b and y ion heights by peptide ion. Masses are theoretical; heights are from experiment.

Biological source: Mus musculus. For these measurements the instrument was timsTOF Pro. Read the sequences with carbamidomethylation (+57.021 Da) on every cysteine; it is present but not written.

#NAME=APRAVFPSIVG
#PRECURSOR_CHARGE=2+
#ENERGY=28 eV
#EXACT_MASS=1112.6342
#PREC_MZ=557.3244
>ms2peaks
325.198: 0.145 b3
472.277: 0.237 y5
495.304: 0.214 b5
642.372: 1.000 b6
739.425: 0.168 b7
826.457: 0.345 b8
939.541: 0.385 b9

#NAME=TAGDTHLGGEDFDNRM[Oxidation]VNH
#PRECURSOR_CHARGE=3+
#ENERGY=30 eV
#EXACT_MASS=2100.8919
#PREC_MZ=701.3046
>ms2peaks
369.188: 0.358 y3
393.687: 1.000 y6++
524.735: 0.477 y8++
583.247: 0.330 b6
696.331: 0.468 b7
703.791: 0.661 y12++
760.333: 0.661 y13++
786.368: 0.174 y6
828.863: 0.550 y14++
879.387: 0.174 y15++
901.394: 0.220 y7
965.411: 0.404 y17++
973.919: 0.532 b18++
1054.444: 0.431 b11

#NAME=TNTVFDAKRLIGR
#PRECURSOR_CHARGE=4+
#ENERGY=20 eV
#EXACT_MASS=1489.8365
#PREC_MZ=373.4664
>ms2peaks
317.146: 0.514 b3
345.224: 0.707 y3
371.756: 0.564 y6++
407.275: 0.864 y7++
416.214: 0.386 b4
458.309: 0.379 y4
464.788: 0.843 y8++
538.322: 1.000 y9++
587.856: 0.557 y10++
614.410: 0.129 y5
638.380: 0.864 y11++

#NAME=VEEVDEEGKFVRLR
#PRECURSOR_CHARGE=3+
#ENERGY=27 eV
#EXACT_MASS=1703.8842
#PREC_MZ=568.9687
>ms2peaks
358.161: 0.365 b3
438.282: 0.376 y7++
457.229: 0.416 b4
502.804: 0.604 y8++
543.373: 0.259 y4
567.325: 0.289 y9++
624.838: 0.629 y10++
674.373: 0.340 y11++
690.441: 0.112 y5
738.894: 0.853 y12++
803.415: 1.000 y13++

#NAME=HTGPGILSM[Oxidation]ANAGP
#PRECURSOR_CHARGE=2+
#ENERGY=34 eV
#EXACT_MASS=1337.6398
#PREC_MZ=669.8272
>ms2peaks
358.172: 0.617 y4
429.209: 0.850 y5
450.210: 0.617 b5
563.294: 1.000 b6
663.277: 0.950 y7
676.378: 0.583 b7
763.410: 0.867 b8
910.445: 0.583 b9
981.482: 0.650 b10
1095.525: 0.683 b11

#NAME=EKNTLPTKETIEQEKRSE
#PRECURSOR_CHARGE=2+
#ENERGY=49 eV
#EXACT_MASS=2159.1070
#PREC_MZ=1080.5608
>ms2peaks
372.188: 1.000 b3
391.194: 0.339 y3
473.235: 0.936 b4
519.289: 0.952 y4
586.320: 0.887 b5
648.331: 0.339 y5
683.372: 0.758 b6
776.390: 0.807 y6
784.420: 0.145 b7
905.432: 0.484 y7
912.515: 0.516 b8
1018.516: 0.726 y8
1041.557: 0.387 b9